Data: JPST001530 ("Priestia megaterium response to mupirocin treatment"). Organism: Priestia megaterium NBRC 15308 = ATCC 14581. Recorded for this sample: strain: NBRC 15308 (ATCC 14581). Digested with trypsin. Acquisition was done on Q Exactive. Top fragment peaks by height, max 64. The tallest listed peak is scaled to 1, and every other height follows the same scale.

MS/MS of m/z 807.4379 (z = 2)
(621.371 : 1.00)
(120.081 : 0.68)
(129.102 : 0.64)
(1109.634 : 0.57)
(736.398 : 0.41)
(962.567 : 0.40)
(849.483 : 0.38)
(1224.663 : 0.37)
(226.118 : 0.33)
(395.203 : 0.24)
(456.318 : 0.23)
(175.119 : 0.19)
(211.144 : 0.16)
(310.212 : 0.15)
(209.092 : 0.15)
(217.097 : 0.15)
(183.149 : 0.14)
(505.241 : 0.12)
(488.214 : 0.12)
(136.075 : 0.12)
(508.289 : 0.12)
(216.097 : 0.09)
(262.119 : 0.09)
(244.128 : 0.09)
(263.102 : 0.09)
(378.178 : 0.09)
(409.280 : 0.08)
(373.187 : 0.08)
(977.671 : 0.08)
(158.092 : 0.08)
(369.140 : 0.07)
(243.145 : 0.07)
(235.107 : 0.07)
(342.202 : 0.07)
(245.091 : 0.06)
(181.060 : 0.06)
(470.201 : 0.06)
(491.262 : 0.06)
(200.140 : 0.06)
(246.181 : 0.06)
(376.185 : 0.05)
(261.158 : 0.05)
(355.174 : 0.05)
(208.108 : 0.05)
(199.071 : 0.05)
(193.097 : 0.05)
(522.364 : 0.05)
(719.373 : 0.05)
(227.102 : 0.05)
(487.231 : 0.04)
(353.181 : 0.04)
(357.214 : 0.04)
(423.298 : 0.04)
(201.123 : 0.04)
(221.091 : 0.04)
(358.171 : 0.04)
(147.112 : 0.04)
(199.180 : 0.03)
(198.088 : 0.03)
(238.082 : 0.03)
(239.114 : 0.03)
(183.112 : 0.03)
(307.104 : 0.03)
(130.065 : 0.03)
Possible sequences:
  FNKDFLIDLIGYR, almost certain
Modifications: none; Explained intensity: 65%; Protein: 2-oxoglutarate dehydrogenase E1 component (sucA, A0A0B6AC52); Position in protein: 450-462; Precursor neutral mass: 1612.861 Da; Order not shown by the fragments: F1-N2, G11-Y12
Fragment assignments:
y1	175.119
y3	395.203
y4	508.289
y5	621.371
y6	736.398
y7	849.483
y8	962.567
y9	1109.634
y10	1224.663
b2	262.119
b4	505.241
y1-NH3	158.092
y3-NH3	378.178
y4-NH3	491.262
y6-NH3	719.373
b2-NH3	245.091
b3-NH3	373.187
b4-H2O	487.231
b4-NH3	488.214
int. GY-CO	193.097
int. GY	221.091
int. DF-CO	235.107
int. NK	243.145
int. KD	244.128
int. FL	261.158
int. DF	263.102
int. LID	342.202
int. NKD	358.171
int. DFL	376.185
imm(F)	120.081
imm(Y)	136.075